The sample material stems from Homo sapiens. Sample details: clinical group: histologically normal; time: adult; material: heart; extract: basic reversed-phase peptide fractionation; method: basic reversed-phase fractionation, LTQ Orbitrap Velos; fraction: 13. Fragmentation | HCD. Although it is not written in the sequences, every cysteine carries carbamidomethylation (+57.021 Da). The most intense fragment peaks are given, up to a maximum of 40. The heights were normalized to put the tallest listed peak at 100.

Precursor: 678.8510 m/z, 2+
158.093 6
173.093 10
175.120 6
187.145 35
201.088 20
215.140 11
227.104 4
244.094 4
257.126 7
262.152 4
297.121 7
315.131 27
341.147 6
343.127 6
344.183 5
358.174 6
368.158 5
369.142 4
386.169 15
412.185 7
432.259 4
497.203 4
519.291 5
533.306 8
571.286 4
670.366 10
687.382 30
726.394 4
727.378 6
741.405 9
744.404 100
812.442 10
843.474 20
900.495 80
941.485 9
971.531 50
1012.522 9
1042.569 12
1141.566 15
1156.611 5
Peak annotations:
y_1-NH3	158.093
a_2	173.093
y_1	175.120
b_2	201.088
int(EN)	244.094
int(NAA)	257.126
y_2	262.152
b_3-H2O	297.121
b_3	315.131
a_4	358.174
b_4-H2O	368.158
b_4-NH3	369.142
b_4	386.169
y_4	432.259
b_6-NH3	497.203
y_5	519.291
y_7	687.382
y_8-H2O	726.394
y_8-NH3	727.378
y_8	744.404
y_9	843.474
y_10	900.495
y_11	971.531
y_12	1042.569
y_13	1156.611
Interpretation: AENAAGVGPASGISR (prob. 0.99)
Mods: none
Monoisotopic mass: 1355.6793 Da
Mass error: +6.0 ppm
Taxon: Homo sapiens
Precursor neutral mass: 1355.687 Da
Order not shown by the fragments: A1-E2, P9-A10, G12-I13